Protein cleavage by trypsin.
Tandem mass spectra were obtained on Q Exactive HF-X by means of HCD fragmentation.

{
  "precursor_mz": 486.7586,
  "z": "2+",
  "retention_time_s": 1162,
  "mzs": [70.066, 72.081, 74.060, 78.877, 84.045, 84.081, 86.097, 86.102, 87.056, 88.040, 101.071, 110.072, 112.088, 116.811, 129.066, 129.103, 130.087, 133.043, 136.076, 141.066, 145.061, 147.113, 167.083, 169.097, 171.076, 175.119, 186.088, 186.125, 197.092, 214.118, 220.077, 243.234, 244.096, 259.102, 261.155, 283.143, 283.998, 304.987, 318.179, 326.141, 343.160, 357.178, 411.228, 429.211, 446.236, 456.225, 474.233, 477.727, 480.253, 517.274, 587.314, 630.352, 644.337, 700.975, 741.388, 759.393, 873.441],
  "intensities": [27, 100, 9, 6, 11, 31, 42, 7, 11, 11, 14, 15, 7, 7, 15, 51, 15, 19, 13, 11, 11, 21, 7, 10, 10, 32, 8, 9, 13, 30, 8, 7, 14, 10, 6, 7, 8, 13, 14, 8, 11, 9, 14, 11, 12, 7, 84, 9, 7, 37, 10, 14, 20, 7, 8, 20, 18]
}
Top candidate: VNELAQGNK
Chance of being right: 99%
Other contenders: nothing close
PTMs: none; Formula: C40H69N13O15; Monoisotopic mass: 971.5036 Da; Share of listed intensity explained: 53%; Bonds covered: 8 of 8; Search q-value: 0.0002; Order not shown by the fragments: none
Peak annotations:
immonium V	72.081
y1-H2O	129.103
immonium L/I	86.097
y5	517.274
immonium K-NH3	84.081
b2	214.118
y1	147.113
y7	759.393
y8	873.441
y1-NH3	130.087
immonium Q	101.071
y3	318.179
y6	630.352
b2-NH3	197.092
y4	446.236
immonium E-H2O	84.045
immonium N	87.056
y4-NH3	429.211
b3	343.160
int NEL	357.178
a2	186.125
int QG	186.088
y7-H2O	741.388
y2	261.155